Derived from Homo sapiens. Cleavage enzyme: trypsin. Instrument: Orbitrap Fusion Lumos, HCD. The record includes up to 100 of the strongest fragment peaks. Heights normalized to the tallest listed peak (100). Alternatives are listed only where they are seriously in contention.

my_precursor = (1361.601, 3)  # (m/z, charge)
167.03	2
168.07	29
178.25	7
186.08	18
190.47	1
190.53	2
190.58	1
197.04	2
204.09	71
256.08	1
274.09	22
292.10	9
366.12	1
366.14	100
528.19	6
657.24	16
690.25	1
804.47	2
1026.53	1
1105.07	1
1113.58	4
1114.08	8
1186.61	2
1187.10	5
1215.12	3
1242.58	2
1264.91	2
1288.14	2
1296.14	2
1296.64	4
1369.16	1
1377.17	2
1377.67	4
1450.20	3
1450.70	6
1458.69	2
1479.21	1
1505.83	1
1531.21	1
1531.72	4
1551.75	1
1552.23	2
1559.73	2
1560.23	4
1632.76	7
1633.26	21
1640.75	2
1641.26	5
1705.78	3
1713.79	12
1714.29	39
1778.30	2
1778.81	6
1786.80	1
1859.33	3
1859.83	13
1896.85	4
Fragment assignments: nothing assigned
Peptide call: unidentified
Neutral mass: 4081.781 Da